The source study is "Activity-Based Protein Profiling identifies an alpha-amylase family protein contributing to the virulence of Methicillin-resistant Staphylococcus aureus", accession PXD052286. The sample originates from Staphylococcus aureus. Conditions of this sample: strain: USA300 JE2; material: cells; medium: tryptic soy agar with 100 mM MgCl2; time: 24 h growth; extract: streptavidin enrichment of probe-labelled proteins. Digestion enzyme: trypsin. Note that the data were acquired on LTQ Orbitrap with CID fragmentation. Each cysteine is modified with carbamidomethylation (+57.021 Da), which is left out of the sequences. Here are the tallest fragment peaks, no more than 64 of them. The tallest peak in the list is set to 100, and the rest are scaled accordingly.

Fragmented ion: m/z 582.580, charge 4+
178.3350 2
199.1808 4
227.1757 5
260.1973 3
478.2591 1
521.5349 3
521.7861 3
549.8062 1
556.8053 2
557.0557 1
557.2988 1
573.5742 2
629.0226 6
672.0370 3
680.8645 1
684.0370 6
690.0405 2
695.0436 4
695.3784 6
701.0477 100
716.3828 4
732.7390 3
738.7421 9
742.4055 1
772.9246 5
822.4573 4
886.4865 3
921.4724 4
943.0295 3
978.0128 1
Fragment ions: 260.1973 (y2); 680.8645 (y12^2); 716.3828 (y13^2); 772.9246 (y14^2); 822.4573 (y15^2); 886.4865 (y16^2); 943.0295 (y17^2); 629.0226 (y17^3); 672.0370 (y18^3); 701.0477 (y19^3); 738.7421 (y20^3); 227.1757 (b2); 690.0405 (b19^3); 199.1808 (a2)
First choice: ILSEIQVLADHIGIIHEGELK
Conf.: 99%
Runners-up: none
Monoisotopic mass: 2326.2896 Da
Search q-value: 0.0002
Source protein: Lantibiotic ABC transporter ATP-binding protein (bsaF, A0A0D1G9B8)
Protein positions: 186-206
Protein's organism: Staphylococcus aureus
Precursor neutral mass: 2326.291 Da